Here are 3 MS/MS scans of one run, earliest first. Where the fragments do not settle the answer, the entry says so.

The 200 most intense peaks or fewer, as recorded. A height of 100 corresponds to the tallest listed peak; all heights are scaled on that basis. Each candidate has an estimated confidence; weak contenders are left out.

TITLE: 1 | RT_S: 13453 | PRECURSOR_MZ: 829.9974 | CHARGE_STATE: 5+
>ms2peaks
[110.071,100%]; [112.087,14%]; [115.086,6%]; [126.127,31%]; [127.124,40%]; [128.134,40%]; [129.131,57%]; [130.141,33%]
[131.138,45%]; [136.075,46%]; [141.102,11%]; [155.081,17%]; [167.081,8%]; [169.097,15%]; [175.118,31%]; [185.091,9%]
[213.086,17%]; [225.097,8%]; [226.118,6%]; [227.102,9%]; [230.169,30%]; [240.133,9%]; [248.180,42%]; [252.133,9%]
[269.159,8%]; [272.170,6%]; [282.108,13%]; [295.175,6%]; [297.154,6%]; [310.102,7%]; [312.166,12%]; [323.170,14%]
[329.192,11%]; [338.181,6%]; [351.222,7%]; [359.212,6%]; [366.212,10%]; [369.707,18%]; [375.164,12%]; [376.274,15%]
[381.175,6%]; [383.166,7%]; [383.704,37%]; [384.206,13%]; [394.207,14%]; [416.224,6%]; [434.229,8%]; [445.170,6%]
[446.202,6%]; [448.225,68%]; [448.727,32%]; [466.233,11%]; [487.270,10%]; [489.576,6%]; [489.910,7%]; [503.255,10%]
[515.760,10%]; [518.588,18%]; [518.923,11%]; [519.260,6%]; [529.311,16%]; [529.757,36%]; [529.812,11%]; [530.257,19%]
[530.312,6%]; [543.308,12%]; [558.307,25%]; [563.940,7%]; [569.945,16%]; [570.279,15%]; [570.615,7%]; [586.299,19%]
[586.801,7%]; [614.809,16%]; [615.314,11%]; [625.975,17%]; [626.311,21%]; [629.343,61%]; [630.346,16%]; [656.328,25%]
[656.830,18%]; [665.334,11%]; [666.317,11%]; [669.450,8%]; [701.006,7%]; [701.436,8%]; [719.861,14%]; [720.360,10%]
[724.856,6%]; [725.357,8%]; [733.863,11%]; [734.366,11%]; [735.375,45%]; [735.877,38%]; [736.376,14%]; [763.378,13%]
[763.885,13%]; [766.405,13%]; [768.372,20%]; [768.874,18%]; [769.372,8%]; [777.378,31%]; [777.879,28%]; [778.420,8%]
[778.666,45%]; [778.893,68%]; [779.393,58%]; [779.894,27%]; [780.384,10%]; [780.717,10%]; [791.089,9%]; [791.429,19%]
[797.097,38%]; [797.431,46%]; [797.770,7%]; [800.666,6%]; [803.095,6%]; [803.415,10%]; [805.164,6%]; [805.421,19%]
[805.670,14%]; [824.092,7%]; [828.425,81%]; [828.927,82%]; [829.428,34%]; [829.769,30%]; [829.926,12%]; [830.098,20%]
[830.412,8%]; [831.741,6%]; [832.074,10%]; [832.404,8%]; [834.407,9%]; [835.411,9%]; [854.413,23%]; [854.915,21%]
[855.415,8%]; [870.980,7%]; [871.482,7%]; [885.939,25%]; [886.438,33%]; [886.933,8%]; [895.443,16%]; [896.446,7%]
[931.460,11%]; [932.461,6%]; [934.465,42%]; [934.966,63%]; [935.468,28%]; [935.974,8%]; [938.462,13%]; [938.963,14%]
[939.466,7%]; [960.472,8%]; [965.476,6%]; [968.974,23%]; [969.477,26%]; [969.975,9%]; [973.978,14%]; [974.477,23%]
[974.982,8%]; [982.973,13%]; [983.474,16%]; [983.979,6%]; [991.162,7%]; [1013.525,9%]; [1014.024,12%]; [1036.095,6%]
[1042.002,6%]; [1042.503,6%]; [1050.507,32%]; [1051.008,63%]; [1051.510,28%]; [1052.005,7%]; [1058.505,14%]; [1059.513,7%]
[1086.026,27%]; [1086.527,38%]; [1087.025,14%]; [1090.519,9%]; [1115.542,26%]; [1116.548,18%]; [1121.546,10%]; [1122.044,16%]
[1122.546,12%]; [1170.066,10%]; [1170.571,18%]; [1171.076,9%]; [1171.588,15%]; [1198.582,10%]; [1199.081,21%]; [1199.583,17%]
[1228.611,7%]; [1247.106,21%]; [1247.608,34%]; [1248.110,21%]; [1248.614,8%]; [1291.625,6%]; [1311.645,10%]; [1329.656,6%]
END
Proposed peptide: (+229.16)-EQAAHEYLGTHSPGPAAYS(+79.97)PDVSPTRPSPPAYSSPGR at M+2
Posterior probability: 99%
Precursor neutral mass: 4144.951 Da (M+2 peak)
Fragment matches: 110.071 [immonium H] | 112.087 [immonium R-NH3] | 126.127 [reporter ion] | 127.124 [reporter ion] | 128.134 [reporter ion] | 129.131 [reporter ion] | 130.141 [reporter ion] | 131.138 [reporter ion] | 136.075 [immonium Y] | 141.102 [int. PA-CO] | 155.081 [int. PG] | 167.081 [int. SP-H2O] | 169.097 [int. PA] | 175.118 [y1] | 185.091 [int. SP] | 213.086 [int. PD] | 225.097 [int. HS] | 226.118 [int. GPA] | 230.169 [intact tag] | 240.133 [int. PAA] | 252.133 [y5++] | 297.154 [int. GPAA] | 312.166 [y3-NH3] | 323.170 [int. PGPA] | 329.192 [y3] | 359.212 [b1] | 383.166 [int. GTHS] | 383.704 [b5++] | 384.206 [b5++ 13C] | 394.207 [int. PGPAA] | 416.224 [y4] | 448.225 [b6++] | 448.727 [b6++ 13C] | 466.233 [y9++] | 487.270 [b2] | 489.576 [b11+++] | 489.910 [b11+++ 13C] | 503.255 [y5] | 518.588 [b12+++] | 518.923 [b12+++ 13C] | 519.260 [b12+++ 13C2] | 529.757 [b7++] | 530.257 [b7++ 13C] | 558.307 [b3] | 569.945 [b14+++] | 570.279 [b14+++ 13C] | 570.615 [b14+++ 13C2] | 586.299 [b8++] | 586.801 [b8++ 13C] | 614.809 [b9++] | 615.314 [b9++ 13C] | 625.975 [b16+++] | 626.311 [b16+++ 13C] | 629.343 [b4] | 630.346 [b4 13C] | 656.328 [b10-H2O++] | 656.830 [b10-H2O++ 13C] | 665.334 [b10++] | 666.317 [y6] | 724.856 [b11-H2O++] | 725.357 [b11-H2O++ 13C] | 733.863 [b11++] | 734.366 [b11++ 13C] | 735.375 [y14++] | 735.877 [y14++ 13C] | 736.376 [y14++ 13C2] | 766.405 [b5] | 768.372 [b12-H2O++] | 768.874 [b12-H2O++ 13C] | 769.372 [b12-H2O++ 13C2] | 777.378 [b12++] | 777.879 [b12++ 13C] | 778.893 [y15++] | 779.393 [y15++ 13C] | 779.894 [y15++ 13C2] | 834.407 [y8] | 835.411 [y8 13C] | 854.413 [b14++] | 854.915 [b14++ 13C] | 855.415 [b14++ 13C2] | 885.939 [y17++] | 886.438 [y17++ 13C] | 886.933 [y17++ 13C2] | 895.443 [b6] | 896.446 [b6 13C] | 931.460 [y9] | 932.461 [y9 13C] | 934.465 [y18++] | 934.966 [y18++ 13C] | 935.468 [y18++ 13C2] | 935.974 [y18++ 13C3] | 938.462 [b16++] | 938.963 [b16++ 13C] | 939.466 [b16++ 13C2] | 968.974 [y19-H3PO4++] | 969.477 [y19-H3PO4++ 13C] | 969.975 [y19-H3PO4++ 13C2] | 973.978 [b17++] | 974.477 [b17++ 13C] | 974.982 [b17++ 13C2] | 1050.507 [y20-H3PO4++] | 1051.008 [y20-H3PO4++ 13C] | 1051.510 [y20-H3PO4++ 13C2] | 1052.005 [y20-H3PO4++ 13C3] | 1058.505 [b7] | 1059.513 [b7 13C] | 1086.026 [y21-H3PO4++] | 1086.527 [y21-H3PO4++ 13C] | 1087.025 [y21-H3PO4++ 13C2] | 1115.542 [y11] | 1116.548 [y11 13C] | 1121.546 [y22-H3PO4++] | 1122.044 [y22-H3PO4++ 13C] | 1122.546 [y22-H3PO4++ 13C2] | 1170.066 [y23-H3PO4++] | 1170.571 [y23-H3PO4++ 13C] | 1171.076 [y23-H3PO4++ 13C2] | 1171.588 [y23-H3PO4++ 13C3] | 1198.582 [y24-H3PO4++] | 1199.081 [y24-H3PO4++ 13C] | 1199.583 [y24-H3PO4++ 13C2] | 1228.611 [b9] | 1247.106 [y25-H3PO4++] | 1247.608 [y25-H3PO4++ 13C] | 1248.110 [y25-H3PO4++ 13C2] | 1248.614 [y25-H3PO4++ 13C3] | 1311.645 [b10-H2O] | 1329.656 [b10]

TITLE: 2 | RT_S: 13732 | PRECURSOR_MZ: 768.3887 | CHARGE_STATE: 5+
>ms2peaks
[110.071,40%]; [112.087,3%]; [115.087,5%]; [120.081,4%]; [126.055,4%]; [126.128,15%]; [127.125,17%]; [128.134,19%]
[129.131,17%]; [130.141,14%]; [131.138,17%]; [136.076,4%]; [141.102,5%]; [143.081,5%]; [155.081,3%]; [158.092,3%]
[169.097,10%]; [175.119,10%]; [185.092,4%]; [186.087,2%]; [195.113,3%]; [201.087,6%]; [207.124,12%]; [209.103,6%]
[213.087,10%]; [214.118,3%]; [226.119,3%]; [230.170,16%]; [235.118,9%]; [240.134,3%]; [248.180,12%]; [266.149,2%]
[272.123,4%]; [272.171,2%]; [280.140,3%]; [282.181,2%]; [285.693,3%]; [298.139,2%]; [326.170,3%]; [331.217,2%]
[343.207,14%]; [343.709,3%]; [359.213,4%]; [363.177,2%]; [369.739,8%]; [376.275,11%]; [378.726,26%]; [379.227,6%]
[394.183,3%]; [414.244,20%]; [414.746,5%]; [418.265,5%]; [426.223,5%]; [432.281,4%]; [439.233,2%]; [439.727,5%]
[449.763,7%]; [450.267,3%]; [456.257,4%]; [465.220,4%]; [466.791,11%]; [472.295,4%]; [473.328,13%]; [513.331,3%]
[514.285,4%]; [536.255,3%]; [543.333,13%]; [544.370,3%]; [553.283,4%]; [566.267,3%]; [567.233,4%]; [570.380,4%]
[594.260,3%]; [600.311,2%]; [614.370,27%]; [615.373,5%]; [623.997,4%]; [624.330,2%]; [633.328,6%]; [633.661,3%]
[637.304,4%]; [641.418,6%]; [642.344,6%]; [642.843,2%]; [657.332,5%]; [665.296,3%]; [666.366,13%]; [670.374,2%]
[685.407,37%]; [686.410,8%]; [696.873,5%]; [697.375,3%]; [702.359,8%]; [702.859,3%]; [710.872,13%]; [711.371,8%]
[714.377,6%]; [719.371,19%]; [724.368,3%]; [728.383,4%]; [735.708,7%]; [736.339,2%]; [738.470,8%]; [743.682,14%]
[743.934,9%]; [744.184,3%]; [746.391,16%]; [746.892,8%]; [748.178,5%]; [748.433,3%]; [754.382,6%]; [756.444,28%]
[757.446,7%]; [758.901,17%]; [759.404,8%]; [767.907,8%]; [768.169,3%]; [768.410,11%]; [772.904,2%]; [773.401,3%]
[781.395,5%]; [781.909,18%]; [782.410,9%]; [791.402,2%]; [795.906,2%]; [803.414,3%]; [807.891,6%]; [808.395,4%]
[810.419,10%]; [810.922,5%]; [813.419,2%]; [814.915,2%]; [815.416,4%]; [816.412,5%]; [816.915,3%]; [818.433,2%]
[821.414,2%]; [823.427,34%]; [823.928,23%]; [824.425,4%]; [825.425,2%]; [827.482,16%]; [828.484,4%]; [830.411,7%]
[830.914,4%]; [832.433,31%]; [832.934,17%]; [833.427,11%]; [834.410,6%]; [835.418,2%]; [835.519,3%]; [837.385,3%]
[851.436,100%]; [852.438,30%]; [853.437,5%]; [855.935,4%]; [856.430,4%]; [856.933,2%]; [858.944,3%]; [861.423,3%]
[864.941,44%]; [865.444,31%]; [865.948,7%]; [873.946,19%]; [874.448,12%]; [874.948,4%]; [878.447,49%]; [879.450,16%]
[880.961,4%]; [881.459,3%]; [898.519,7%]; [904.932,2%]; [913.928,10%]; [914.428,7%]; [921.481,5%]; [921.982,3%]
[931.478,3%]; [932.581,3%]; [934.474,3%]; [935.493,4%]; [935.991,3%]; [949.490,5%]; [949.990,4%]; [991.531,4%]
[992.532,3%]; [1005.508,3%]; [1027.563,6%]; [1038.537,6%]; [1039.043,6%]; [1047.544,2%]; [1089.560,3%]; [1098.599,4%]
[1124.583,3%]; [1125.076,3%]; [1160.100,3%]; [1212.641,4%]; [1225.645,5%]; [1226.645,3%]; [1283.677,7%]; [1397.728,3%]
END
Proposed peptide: (+229.16)-ELAAAAAAEANAHAATPHLPDINAGRAT(+79.97)PPGSGPPSR at M+1
Posterior probability: 99%
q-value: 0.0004
Precursor neutral mass: 3836.907 Da (M+1 peak)
Fragment matches: 110.071 [immonium H] | 112.087 [immonium R-NH3] | 115.087 [int. AA-CO] | 126.128 [reporter ion] | 127.125 [reporter ion] | 128.134 [reporter ion] | 129.131 [reporter ion] | 130.141 [reporter ion] | 131.138 [reporter ion] | 143.081 [int. AA] | 155.081 [int. PG] | 158.092 [y1-NH3] | 175.119 [y1] | 185.092 [int. PS] | 186.087 [int. AN] | 195.113 [int. PP] | 201.087 [int. AE] | 207.124 [int. PH-CO] | 209.103 [int. AH] | 213.087 [int. PD] | 214.118 [int. AAA] | 230.170 [intact tag] | 235.118 [int. PH] | 272.123 [int. AAE] | 280.140 [int. AHA] | 326.170 [int. LPD] | 331.217 [a1] | 359.213 [b1] | 394.183 [int. ANAH] | 426.223 [y9++] | 439.233 [y4-NH3] | 456.257 [y4] | 472.295 [b2] | 543.333 [b3] | 600.311 [y6] | 614.370 [b4] | 615.373 [b4 13C] | 633.328 [b18+++] | 633.661 [b18+++ 13C] | 657.332 [y7] | 685.407 [b5] | 686.410 [b5 13C] | 702.359 [b13-NH3++] | 702.859 [b13-NH3++ 13C] | 710.872 [b13++] | 711.371 [b13++ 13C] | 746.391 [b14++] | 746.892 [b14++ 13C] | 754.382 [y8] | 756.444 [b6] | 757.446 [b6 13C] | 758.901 [y16-H3PO4++] | 759.404 [y16-H3PO4++ 13C] | 772.904 [b15-H2O++] | 773.401 [b15-NH3++] | 781.909 [b15++] | 782.410 [b15++ 13C] | 807.891 [y16++] | 808.395 [y16++ 13C] | 816.412 [y17-H3PO4++] | 816.915 [y17-H3PO4++ 13C] | 823.427 [b16-H2O++] | 823.928 [b16-H2O++ 13C] | 824.425 [b16-H2O++ 13C2] | 827.482 [b7] | 828.484 [b7 13C] | 832.433 [b16++] | 832.934 [b16++ 13C] | 834.410 [y9-NH3] | 835.418 [y9-NH3 13C] | 851.436 [y9] | 852.438 [y9 13C] | 853.437 [y9 13C2] | 864.941 [y18-H3PO4++] | 865.444 [y18-H3PO4++ 13C] | 865.948 [y18-H3PO4++ 13C2] | 880.961 [b17++] | 881.459 [b17++ 13C] | 898.519 [b8] | 904.932 [y18-H2O++] | 913.928 [y18++] | 914.428 [y18++ 13C] | 921.481 [y19-H3PO4++] | 921.982 [y19-H3PO4++ 13C] | 934.474 [y10-H3PO4] | 949.490 [b18++] | 949.990 [b18++ 13C] | 1005.508 [y11-H3PO4] | 1027.563 [b9] | 1038.537 [y21-H3PO4++] | 1039.043 [y21-H3PO4++ 13C] | 1098.599 [b10] | 1124.583 [y23-H3PO4++] | 1125.076 [y23-H3PO4++ 13C] | 1160.100 [b22-NH3++] | 1212.641 [b11] | 1225.645 [b23++] | 1283.677 [b12]

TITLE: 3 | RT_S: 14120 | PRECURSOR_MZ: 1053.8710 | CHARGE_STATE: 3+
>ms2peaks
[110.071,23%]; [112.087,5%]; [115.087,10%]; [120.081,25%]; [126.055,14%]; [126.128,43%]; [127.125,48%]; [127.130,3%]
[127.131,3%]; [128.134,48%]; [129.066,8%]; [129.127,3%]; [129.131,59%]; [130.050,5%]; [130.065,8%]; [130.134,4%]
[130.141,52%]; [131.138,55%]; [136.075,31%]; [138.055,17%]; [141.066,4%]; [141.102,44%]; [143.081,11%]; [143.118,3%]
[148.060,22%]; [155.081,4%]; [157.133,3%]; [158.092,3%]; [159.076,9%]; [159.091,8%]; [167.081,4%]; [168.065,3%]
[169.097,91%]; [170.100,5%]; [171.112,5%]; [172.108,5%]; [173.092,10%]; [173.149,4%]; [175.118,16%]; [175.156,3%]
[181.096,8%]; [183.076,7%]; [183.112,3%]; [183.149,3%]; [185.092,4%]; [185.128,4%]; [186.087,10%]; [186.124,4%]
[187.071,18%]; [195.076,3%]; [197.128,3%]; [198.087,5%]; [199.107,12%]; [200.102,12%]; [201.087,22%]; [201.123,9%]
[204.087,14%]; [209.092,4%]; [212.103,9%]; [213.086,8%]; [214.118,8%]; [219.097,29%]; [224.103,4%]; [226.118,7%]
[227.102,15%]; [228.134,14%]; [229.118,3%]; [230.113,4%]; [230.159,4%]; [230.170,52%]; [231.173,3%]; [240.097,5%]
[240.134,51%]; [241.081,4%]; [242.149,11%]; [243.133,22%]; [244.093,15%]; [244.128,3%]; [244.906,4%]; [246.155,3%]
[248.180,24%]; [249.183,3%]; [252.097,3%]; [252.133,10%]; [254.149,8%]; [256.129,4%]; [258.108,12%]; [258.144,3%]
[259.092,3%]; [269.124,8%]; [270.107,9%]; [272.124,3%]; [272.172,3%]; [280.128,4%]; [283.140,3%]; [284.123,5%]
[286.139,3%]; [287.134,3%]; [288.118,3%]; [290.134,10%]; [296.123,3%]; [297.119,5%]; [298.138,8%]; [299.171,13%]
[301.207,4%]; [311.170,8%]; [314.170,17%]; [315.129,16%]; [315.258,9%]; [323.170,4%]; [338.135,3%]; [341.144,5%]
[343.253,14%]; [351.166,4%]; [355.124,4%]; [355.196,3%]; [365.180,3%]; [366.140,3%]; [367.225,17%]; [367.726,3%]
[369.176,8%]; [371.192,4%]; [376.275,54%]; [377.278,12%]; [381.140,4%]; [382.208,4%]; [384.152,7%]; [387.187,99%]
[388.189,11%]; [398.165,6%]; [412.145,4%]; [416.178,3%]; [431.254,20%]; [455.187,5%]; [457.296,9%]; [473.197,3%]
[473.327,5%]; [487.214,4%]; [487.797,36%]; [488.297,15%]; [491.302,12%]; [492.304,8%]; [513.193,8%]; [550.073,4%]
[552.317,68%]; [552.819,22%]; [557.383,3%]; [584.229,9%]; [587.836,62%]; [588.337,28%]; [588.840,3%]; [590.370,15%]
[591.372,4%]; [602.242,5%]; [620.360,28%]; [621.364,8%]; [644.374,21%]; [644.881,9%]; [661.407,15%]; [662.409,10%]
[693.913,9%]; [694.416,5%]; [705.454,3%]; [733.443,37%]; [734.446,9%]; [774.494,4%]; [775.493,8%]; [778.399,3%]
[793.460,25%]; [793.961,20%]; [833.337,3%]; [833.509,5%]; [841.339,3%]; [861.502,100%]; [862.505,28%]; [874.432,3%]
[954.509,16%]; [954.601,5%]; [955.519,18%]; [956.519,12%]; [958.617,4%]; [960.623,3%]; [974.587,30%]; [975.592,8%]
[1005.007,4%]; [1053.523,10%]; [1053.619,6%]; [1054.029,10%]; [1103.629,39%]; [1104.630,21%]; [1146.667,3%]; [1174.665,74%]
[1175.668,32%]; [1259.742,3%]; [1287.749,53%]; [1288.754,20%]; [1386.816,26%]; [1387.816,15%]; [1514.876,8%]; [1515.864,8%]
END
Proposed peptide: (+229.16)-INYLQLEALVQAVTAADQTGEGGAEPAAE at M+1
Posterior probability: 75%
Other candidates: (+229.16)-INYLQLEALVQAVTAADQ(+0.98)TGEGGAEPAAE, probability 20%
The extra dalton could be deamidation or an isotope peak.
Precursor neutral mass: 3158.591 Da (M+1 peak)
Fragment matches under the best match: 126.128 [reporter ion] | 127.125 [reporter ion] | 127.130 [reporter ion] | 127.131 [reporter ion] | 128.134 [reporter ion] | 129.127 [reporter ion] | 129.131 [reporter ion] | 130.050 [y1-H2O] | 130.134 [reporter ion] | 130.141 [reporter ion] | 131.138 [reporter ion] | 136.075 [immonium Y] | 148.060 [y1] | 186.087 [int. GGA] | 201.087 [y2-H2O] | 219.097 [y2] | 226.118 [int. TAA-H2O] | 230.170 [intact tag] | 231.173 [intact tag 13C] | 240.134 [int. PAA] | 244.093 [int. GEG] | 244.128 [int. TAA] | 258.108 [int. AAD] | 269.124 [int. QTG-H2O] | 270.107 [int. TGE-H2O] | 272.124 [y3-H2O] | 280.128 [int. AEP-H2O] | 287.134 [int. QTG] | 288.118 [int. TGE] | 290.134 [y3] | 298.138 [int. AEP] | 299.171 [int. VQA] | 314.170 [int. LEA] | 315.129 [int. ADQ] | 315.258 [a1] | 343.253 [b1] | 369.176 [y4-H2O] | 371.192 [int. QLE] | 387.187 [y4] | 388.189 [y4 13C] | 416.178 [int. ADQT] | 457.296 [b2] | 620.360 [b3] | 621.364 [b3 13C] | 733.443 [b4] | 734.446 [b4 13C] | 833.509 [a5] | 861.502 [b5] | 862.505 [b5 13C] | 974.587 [b6] | 975.592 [b6 13C] | 1103.629 [b7] | 1104.630 [b7 13C] | 1146.667 [a8] | 1174.665 [b8] | 1175.668 [b8 13C] | 1287.749 [b9] | 1288.754 [b9 13C] | 1386.816 [b10] | 1387.816 [b10 13C] | 1514.876 [b11]

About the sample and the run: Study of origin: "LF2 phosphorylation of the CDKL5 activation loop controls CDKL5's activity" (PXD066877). Sample source (organism): Chlamydomonas reinhardtii. The study asks how the kinase CDKL5 (LF5) is activated by LF2 and how its loss changes cilia in Chlamydomonas. Purified flagella from wild type and lf5 mutant cells, along with CDKL5 mutant and rescued strains, were compared by TMT-labelled proteomics and phosphoproteomics. Each run holds a TMT mix of several strains. Sample conditions: method: TMT 6-plex, Q Exactive Plus. Proteolytic enzyme: trypsin. Fragmented by HCD.